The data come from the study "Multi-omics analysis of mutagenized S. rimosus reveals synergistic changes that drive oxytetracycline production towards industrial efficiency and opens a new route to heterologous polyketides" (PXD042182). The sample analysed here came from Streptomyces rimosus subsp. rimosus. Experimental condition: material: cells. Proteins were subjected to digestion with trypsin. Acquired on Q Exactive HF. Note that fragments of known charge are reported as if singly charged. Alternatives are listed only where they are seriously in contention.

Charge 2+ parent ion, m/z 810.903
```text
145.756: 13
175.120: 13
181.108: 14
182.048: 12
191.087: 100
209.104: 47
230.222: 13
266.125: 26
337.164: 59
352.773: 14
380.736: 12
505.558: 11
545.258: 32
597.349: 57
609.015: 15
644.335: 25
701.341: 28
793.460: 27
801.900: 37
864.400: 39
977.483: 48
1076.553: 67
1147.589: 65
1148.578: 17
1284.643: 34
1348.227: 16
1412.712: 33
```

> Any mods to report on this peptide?
No, there is none to report.

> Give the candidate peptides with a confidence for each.
* HAGAHAVLYTGGSHSR (confident, 99%)

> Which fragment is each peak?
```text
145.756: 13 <?>
175.120: 13 <y1>
181.108: 14 <a2>
182.048: 12 <?>
191.087: 100 <?>
209.104: 47 <b2>
230.222: 13 <?>
266.125: 26 <b3>
337.164: 59 <b4>
352.773: 14 <?>
380.736: 12 <?>
505.558: 11 <?>
545.258: 32 <b6>
597.349: 57 <?>
609.015: 15 <?>
644.335: 25 <b7>
701.341: 28 <y7>
793.460: 27 <?>
801.900: 37 <p-H2O++>
864.400: 39 <y8>
977.483: 48 <y9>
1076.553: 67 <y10>
1147.589: 65 <y11>
1148.578: 17 <?>
1284.643: 34 <y12>
1348.227: 16 <?>
1412.712: 33 <y14>
```

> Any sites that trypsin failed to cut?
Count: 0.

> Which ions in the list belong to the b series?
b2, b3, b4, b6 and b7.

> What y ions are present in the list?
y1, y7, y8, y9, y10, y11, y12 and y14.